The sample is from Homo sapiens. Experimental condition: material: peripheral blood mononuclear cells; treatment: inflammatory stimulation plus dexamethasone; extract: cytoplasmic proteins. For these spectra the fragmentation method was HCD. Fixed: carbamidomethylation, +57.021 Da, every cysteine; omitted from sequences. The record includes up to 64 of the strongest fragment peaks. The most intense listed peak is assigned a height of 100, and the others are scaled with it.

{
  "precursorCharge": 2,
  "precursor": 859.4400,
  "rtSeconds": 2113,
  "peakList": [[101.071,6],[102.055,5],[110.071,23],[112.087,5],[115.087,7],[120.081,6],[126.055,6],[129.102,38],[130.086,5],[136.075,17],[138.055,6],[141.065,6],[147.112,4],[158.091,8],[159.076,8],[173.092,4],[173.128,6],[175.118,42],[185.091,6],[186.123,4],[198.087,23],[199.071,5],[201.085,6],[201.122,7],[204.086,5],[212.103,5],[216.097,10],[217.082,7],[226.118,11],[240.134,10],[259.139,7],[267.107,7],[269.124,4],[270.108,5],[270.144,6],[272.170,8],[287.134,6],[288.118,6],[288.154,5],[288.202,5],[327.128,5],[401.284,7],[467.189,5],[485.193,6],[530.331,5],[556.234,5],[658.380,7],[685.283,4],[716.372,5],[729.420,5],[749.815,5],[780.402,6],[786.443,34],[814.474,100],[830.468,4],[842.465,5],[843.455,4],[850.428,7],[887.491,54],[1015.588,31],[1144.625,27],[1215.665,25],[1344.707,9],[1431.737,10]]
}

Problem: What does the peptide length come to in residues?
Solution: Residues: 17.

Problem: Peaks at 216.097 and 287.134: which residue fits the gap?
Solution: Here the gap is 71.037, a match for alanine (A) with its residue mass of 71.037.

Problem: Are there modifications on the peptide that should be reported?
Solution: No modification to report.

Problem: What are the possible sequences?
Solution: GTGASEAEKTGAQELLR [very strong]

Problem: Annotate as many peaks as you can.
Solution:
y1 175.12
y2 288.20
y3 401.28
y4 530.33
y5 658.38
y6 729.42
y7 786.44
y8 887.49
y9 1015.59
y10 1144.63
y11 1215.67
y12 1344.71
y13 1431.74
y13²⁺ 716.37
y15²⁺ 780.40
b2 159.08
b3 216.10
b4 287.13
y1-NH3 158.09
b2-H2O 141.07
b3-H2O 198.09
b4-H2O 269.12
b6-H2O 485.19
b7-H2O 556.23
a4 259.14
precursor-H2O²⁺ 850.43
int(EA-CO) 173.09
int(SE-H2O) 199.07
int(EA) 201.09
int(SE) 217.08
int(ASE-H2O) 270.11
int(ASE) 288.12
Imm-Q 101.07
Imm-E 102.06
Imm-R-NH3 112.09

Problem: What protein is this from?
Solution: Gelsolin (GSN, P06396), residues 607 to 623.